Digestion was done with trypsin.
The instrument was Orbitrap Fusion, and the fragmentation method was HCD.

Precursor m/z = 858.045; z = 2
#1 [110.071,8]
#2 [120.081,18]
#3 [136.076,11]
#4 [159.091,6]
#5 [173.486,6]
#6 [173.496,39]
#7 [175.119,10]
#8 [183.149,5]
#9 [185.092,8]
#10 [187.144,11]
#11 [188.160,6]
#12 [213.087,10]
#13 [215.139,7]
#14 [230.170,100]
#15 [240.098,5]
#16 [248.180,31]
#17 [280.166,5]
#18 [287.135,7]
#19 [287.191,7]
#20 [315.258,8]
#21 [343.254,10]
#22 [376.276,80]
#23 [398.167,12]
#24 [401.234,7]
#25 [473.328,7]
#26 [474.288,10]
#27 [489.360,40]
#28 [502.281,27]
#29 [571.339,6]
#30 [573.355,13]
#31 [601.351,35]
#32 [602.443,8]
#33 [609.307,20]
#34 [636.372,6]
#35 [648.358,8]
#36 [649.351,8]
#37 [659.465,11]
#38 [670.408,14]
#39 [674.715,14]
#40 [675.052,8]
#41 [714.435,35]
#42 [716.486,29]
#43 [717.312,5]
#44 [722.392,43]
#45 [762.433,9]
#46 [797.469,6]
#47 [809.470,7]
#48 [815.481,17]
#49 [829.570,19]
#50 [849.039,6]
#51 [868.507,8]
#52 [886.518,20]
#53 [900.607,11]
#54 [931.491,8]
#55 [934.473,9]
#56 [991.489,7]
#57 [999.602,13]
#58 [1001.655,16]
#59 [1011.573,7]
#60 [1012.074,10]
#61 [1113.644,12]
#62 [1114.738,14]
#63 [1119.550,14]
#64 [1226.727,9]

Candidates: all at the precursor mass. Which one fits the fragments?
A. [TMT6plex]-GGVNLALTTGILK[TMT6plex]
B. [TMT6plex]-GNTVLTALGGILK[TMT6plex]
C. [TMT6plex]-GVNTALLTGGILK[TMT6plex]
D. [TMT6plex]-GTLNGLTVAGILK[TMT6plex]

B. Series b and y, matched ions: 8 for A, 19 for B, 11 for C and 9 for D.

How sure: very strong, 99%
Assigned peaks:
mz,ion
187.144,internal LT-CO
215.139,internal LT
230.170,whole tag
287.191,b_1+
376.276,y_1+
401.234,b_2+
474.288,a_3+
489.360,y_2+
502.281,b_3+
573.355,a_4+
601.351,b_4+
602.443,y_3+
659.465,y_4+
714.435,b_5+
716.486,y_5+
797.469,b_6-H2O+
815.481,b_6+
829.570,y_6+
849.039,precursor-H2O++
868.507,b_7-H2O+
886.518,b_7+
900.607,y_7+
999.602,b_8+
1001.655,y_8+
1113.644,b_10+
1114.738,y_9+
1226.727,b_11+